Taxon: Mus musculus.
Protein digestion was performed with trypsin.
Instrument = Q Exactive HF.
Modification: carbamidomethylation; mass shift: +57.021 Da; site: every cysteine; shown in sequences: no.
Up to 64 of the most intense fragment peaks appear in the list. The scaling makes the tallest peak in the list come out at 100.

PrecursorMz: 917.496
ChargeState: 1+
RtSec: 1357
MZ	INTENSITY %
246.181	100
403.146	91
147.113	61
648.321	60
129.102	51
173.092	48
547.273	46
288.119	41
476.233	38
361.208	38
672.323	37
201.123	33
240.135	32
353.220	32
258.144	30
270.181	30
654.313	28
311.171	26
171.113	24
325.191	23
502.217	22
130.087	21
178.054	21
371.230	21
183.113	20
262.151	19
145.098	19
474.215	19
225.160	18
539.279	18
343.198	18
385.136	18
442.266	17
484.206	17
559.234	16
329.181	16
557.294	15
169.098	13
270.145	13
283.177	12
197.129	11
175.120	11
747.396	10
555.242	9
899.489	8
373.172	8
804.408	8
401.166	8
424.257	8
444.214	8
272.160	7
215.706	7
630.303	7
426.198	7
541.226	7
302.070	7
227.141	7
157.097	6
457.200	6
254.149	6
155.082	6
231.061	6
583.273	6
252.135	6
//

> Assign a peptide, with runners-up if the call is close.
LGVTADDVK
Confidence: near certain

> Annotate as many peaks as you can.
y1-H2O at 129.102 | internal TA-CO at 145.098 | y1 at 147.113 | internal TA-H2O at 155.082 | internal GV at 157.097 | b2 at 171.113 | internal TA at 173.092 | internal VT-H2O at 183.113 | internal VT at 201.123 | internal DD at 231.061 | internal GVT-H2O at 240.135 | y2 at 246.181 | internal VTA-H2O at 254.149 | internal GVT at 258.144 | b3 at 270.181 | internal VTA at 272.160 | internal TAD at 288.119 | internal GVTA at 329.181 | y3-H2O at 343.198 | b4-H2O at 353.220 | y3 at 361.208 | b4 at 371.230 | internal ADDV at 401.166 | internal TADD at 403.146 | b5-H2O at 424.257 | b5 at 442.266 | y4 at 476.233 | b6-H2O at 539.279 | y5 at 547.273 | b6 at 557.294 | y6-H2O at 630.303 | y6 at 648.321 | b7-H2O at 654.313 | b7 at 672.323 | y7 at 747.396 | y8 at 804.408 | prec-H2O at 899.489

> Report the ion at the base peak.
The ion observed at m/z 246.181 is y2. It represents the last 2 residues (VK), charge 1+.